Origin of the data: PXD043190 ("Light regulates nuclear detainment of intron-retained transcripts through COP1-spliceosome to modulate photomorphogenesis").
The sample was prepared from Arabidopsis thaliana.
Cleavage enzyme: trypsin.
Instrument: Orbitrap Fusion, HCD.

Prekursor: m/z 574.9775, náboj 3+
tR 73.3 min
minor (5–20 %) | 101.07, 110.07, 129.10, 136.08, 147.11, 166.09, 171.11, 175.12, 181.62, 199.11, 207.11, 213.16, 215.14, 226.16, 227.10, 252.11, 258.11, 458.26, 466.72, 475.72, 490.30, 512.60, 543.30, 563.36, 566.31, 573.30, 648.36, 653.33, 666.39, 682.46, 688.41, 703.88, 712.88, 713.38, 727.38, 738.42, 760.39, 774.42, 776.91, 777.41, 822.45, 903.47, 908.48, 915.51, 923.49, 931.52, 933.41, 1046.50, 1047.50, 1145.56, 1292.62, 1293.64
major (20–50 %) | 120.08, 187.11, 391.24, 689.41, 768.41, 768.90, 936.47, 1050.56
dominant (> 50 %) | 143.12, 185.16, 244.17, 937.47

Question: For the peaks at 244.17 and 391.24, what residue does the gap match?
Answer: The gap amounts to 147.07; the matching residue is phenylalanine (F) at residue mass 147.07.

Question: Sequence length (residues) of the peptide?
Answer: Residue count: 15.

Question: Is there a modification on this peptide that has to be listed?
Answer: Nope.

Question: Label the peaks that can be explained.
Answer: imm(Q) (101.07) | imm(H) (110.07) | imm(F) (120.08) | y1-H2O (129.10) | a2 (143.12) | y1 (147.11) | b2 (171.11) | y2-H2O (226.16) | y2 (244.17) | y3 (391.24) | y4 (490.30) | y11^2 (648.36) | y12-H2O^2 (703.88) | y12^2 (712.88) | y12^2 M+1 (713.38) | y13^2 (776.91) | y13^2 M+1 (777.41) | y8 (931.52)

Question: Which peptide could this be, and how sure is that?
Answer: AVQELNHNVDIVFPK 0.99

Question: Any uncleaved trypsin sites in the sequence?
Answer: No missed sites.

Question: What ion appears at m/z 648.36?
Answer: That peak, m/z 648.36, is y11^2: the last 11 residues (LNHNVDIVFPK), charge 2+.

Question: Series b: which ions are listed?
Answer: b2.